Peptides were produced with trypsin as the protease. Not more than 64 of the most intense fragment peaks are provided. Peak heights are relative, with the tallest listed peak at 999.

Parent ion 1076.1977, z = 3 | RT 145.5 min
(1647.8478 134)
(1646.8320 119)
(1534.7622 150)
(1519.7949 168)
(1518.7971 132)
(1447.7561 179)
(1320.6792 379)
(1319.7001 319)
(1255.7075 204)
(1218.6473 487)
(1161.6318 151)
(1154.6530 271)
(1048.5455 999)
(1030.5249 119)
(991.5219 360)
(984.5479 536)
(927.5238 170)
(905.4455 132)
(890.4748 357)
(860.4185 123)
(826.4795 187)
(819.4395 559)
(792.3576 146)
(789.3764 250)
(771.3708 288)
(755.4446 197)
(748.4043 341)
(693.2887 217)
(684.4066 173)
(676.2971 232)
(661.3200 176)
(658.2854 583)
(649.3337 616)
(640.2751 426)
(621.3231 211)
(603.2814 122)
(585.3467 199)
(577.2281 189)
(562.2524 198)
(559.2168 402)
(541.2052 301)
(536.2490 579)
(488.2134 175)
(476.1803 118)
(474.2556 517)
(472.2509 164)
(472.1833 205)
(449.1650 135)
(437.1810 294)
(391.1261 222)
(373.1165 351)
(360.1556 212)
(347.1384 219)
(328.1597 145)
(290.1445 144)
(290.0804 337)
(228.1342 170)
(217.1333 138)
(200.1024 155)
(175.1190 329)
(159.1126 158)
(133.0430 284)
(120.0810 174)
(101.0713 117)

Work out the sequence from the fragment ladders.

The precursor at m/z 1076.1977, charge 3+, has a neutral mass of 3225.571 Da.

Here is the y series, read from the C-terminus and starting from water plus a proton (19.018):
y1 175.1190: +156.1012 = R
y2 290.1445: +115.0255 = D
y3 437.1810: +147.0365 = M(+15.99)
y4 536.2490: +99.0680 = V
y5 649.3337: +113.0847 = L/I
y6 748.4043: +99.0706 = V
y7 819.4395: +71.0352 = A
y8 890.4748: +71.0353 = A
y9 991.5219: +101.0471 = T
y10 1048.5455: +57.0236 = G
y11 1161.6318: +113.0863 = L/I
y12 1218.6473: +57.0155 = G
y13 1319.7001: +101.0528 = T
y14 1447.7561: +128.0560 = Q
y15 1518.7971: +71.0410 = A
From the last y ion up to MH+: 1707.78 = a gap (residues unknown)

The b-ion series, read from the N-terminus, with a start of 1.007 (one proton):
b? 347.1384: +346.1311 = a gap (residues unknown)
b? 476.1803: +129.0419 = E
b? 577.2281: +101.0478 = T
b? 676.2971: +99.0690 = V
b? 789.3764: +113.0793 = L/I

Joining the ladders at b 789.3764 and y 1518.7971: 919.41 = a gap (residues unknown)

Combined: {346.1311}ETVL{919.41}AQTGLGTAAVLVM[+15.9949]DR. These steps give only the mass of each gap. L stands for leucine or isoleucine, which have the same mass.

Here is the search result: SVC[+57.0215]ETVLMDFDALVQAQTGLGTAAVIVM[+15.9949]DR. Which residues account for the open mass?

Gap 346.1311 -> SVC[+57.0215] (346.131)
Gap 919.41 -> MDFDALVQ (919.411)
Peptide mass: 3225.572 Da (calculated).

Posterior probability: 0.99
Fragment ions: 101.07 [immonium Q]; 120.08 [immonium F]; 133.04 [immonium C(cam)]; 159.11 [a_2]; 175.12 [y_1]; 200.10 [QA internal]; 228.13 [VQ internal]; 290.08 [C[+57.0215]E internal]; 290.14 [y_2]; 328.16 [QAQ internal]; 347.14 [b_3]; 360.16 [LMD internal]; 373.12 [C[+57.0215]ET-H2O internal]; 391.13 [C[+57.0215]ET internal]; 437.18 [y_3]; 449.17 [DFDA internal]; 472.25 [y_4-CH4SO]; 476.18 [b_4]; 536.25 [y_4]; 559.22 [b_5-H2O]; 577.23 [b_5]; 649.33 [y_5]; 658.29 [b_6-H2O]; 676.30 [b_6]; 684.41 [y_6-CH4SO]; 748.40 [y_6]; 755.44 [y_7-CH4SO]; 771.37 [b_7-H2O]; 789.38 [b_7]; 819.44 [y_7]; 826.48 [y_8-CH4SO]; 890.47 [y_8]; 927.52 [y_9-CH4SO]; 984.55 [y_10-CH4SO]; 991.52 [y_9]; 1030.52 [y_10-H2O]; 1048.55 [y_10]; 1154.65 [y_12-CH4SO]; 1161.63 [y_11]; 1218.65 [y_12]; 1255.71 [y_13-CH4SO]; 1319.70 [y_13]; 1447.76 [y_14]; 1518.80 [y_15]; 1519.79 [y_15+i]